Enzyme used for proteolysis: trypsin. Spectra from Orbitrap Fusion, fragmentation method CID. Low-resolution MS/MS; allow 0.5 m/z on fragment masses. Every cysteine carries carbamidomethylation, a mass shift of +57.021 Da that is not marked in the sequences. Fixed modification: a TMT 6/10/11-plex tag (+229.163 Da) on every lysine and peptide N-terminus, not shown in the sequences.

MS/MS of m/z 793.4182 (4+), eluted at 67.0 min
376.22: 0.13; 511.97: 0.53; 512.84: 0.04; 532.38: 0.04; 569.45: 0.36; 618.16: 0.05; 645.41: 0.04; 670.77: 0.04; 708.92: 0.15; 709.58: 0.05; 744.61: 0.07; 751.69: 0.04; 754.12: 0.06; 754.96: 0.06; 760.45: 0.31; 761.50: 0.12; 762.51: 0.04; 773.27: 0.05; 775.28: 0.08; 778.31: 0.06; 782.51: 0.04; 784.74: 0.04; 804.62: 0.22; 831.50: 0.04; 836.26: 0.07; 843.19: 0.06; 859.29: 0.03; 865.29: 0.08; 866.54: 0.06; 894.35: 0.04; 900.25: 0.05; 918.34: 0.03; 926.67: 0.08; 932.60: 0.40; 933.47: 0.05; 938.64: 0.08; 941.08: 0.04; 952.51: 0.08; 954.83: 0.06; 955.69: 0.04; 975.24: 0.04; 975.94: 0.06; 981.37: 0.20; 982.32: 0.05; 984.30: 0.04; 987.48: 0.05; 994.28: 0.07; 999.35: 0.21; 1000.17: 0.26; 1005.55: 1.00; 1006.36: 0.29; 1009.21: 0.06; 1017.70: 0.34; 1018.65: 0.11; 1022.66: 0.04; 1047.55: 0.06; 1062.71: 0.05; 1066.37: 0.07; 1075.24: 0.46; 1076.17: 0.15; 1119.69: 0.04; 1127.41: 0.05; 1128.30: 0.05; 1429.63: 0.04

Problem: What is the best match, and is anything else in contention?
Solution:
1. STNLDASENTGNKQDDKSSDK: 99%

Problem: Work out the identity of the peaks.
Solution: 1005.55 y12 2+, 511.97 y5 2+, 1075.24 b16 2+, 932.60 b20 3+, 569.45 y6 2+, 1017.70 b15 2+, 760.45 b5, 804.62 y16 3+, 376.22 y1, 761.50 b5 M+1, 865.29 b18 3+, 952.51 y20 3+, 1047.55 b8, 1062.71 y13 2+, 645.41 b4, 1119.69 y6-H2O, 1022.66 y5, 831.50 b6, 532.38 b3

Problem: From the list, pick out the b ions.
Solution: b3, b4, b5, b6, b8, b15, b16, b18 and b20.

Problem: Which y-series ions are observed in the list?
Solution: y1, y5, y6, y12, y13, y16 and y20.

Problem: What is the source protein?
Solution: Protein ELYS (AHCTF1, Q8WYP5), residues 1908 to 1928.